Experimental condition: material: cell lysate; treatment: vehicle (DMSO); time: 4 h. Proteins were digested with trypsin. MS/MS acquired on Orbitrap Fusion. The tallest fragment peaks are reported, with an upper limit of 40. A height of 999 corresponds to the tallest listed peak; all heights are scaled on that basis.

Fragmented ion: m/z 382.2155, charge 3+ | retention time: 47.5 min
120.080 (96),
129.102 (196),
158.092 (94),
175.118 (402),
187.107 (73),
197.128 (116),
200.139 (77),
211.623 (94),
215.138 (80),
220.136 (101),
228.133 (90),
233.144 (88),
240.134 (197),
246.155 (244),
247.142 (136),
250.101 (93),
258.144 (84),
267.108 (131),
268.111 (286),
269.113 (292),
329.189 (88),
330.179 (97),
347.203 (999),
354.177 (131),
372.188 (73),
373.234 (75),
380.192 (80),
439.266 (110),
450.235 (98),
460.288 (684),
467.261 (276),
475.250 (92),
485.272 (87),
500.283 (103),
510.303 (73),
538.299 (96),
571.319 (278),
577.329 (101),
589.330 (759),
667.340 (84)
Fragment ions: y1 = 175.12 | y2 = 246.16 | y3 = 347.20 | y4 = 460.29 | y5 = 589.33 | b2 = 258.14 | b3 = 372.19 | b4 = 485.27 | y1-NH3 = 158.09 | y3-H2O = 329.19 | y3-NH3 = 330.18 | y5-H2O = 571.32 | b2-H2O = 240.13 | b3-H2O = 354.18 | b4-H2O = 467.26 | b5-H2O = 538.30 | b6-H2O = 667.34 | int. IT-H2O = 197.13 | int. NI-CO = 200.14 | int. IT = 215.14 | int. NI = 228.13
Call: EKNIAEITAR
Match confidence: confident
Alternative assignments: none
PTMs: none
Error: -0.1 ppm
Backbone bonds with an ion: 8 of 9
Protein match: Polyribonucleotide nucleotidyltransferase (pnp, A0ABV1DCD6)
Species: Enterocloster hominis
Measured neutral mass: 1143.625 Da
Order taken from the database: E1-K2